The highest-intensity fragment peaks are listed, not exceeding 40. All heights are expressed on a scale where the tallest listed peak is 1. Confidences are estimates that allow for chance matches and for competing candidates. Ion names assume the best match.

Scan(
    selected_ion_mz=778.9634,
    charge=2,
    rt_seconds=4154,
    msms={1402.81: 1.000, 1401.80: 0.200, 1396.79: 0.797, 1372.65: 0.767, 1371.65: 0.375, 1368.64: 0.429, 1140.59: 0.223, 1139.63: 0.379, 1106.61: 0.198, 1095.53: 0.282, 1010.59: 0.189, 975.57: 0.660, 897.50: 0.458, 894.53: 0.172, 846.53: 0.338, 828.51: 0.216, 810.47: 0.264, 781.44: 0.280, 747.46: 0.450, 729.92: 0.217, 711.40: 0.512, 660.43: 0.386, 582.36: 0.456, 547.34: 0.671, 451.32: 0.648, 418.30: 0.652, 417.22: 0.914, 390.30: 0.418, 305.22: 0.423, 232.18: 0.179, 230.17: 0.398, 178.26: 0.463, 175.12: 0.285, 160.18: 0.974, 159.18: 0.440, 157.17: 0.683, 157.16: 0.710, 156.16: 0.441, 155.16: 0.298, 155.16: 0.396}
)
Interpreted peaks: 451.32 [y1], 582.36 [y2], 711.40 [y3], 810.47 [y4], 897.50 [y5], 1010.59 [y6], 1139.63 [y7], 418.30 [b1], 547.34 [b2], 660.43 [b3], 747.46 [b4], 846.53 [b5], 975.57 [b6], 1106.61 [b7], 828.51 [b5-H2O], 390.30 [a1], 305.22 [cleaved tag]
Interpretation: [+304.2071]-IELSVEMK[+304.2071]
Posterior probability: 99%
Elemental formula: C57[13C]14H123N11[15N]4O20S
Mass error: -1.2 ppm
Cleavages seen: 7 of 7
Taxon: Mus musculus
Order not shown by the fragments: none

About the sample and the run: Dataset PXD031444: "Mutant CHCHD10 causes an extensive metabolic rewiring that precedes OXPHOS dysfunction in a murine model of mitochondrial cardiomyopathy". Organism: Mus musculus. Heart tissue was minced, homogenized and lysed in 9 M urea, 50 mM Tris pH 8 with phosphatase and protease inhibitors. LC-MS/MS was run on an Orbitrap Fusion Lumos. Recorded for this sample: material: heart. The enzyme used for digestion was trypsin. Which instrument and fragmentation? Orbitrap Fusion Lumos and HCD.